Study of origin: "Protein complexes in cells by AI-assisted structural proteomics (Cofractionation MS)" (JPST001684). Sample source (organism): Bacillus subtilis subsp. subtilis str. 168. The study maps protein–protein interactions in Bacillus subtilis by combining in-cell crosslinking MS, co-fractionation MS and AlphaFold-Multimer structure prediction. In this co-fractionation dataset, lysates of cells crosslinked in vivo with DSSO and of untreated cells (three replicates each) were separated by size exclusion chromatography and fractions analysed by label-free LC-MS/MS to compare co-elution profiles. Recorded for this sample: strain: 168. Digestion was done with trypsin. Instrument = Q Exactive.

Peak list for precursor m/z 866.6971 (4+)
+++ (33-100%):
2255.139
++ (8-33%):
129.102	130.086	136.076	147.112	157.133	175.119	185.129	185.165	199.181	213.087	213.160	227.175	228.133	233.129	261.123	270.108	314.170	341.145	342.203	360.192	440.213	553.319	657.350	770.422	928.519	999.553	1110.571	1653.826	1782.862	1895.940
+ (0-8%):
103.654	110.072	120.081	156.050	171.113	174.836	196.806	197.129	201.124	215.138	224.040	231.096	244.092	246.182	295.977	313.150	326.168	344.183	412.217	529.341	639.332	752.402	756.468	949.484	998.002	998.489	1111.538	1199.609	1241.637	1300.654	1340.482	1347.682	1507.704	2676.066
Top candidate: LAELTELPDGAVPYVLESGEGDRLLTGDQLHR
Estimated probability: 0.90
Other possibilities: none in contention
Modified residues: none
Molecular formula: C151H243N41O52
Calculated monoisotopic mass: 3462.7631 Da
Matched intensity: 76%
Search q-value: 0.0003
Source protein: Quercetin 2,3-dioxygenase (qdoI, P42106)
Location: 175-206
Measured neutral mass: 3462.759 Da
Order not fixed by the main ion series: L1-A2, L4-E6, P8-D9, G10-A11, P13-Y14, S18-D28, Q29-H31
Fragment assignments: 175.119 is y1, 553.319 is y4, 1653.826 is y15, 1782.862 is y16, 1895.940 is y17, 998.002 is y18++, 2255.139 is y20, 1241.637 is y23++, 1347.682 is y25++, 185.129 is b2, 314.170 is b3, 657.350 is b6, 770.422 is b7, 1110.571 is b11, 326.168 is y5-NH3++, 639.332 is b6-H2O, 157.133 is a2, 171.113 is int(AV), 185.165 is int(VL-CO), 197.129 is int(VP), 199.181 is int(LL-CO), 213.087 is int(PD), 213.160 is int(VL), 215.138 is int(LT), 227.175 is int(LL), 228.133 is int(GAV), 231.096 is int(TE), 233.129 is int(PY-CO), 244.092 is int(DQ), 261.123 is int(PY), 270.108 is int(PDG), 341.145 is int(PDGA), 342.203 is int(VLE), 344.183 is int(ELT), 360.192 is int(VPY), 440.213 is int(PDGAV), 110.072 is imm. H, 136.076 is imm. Y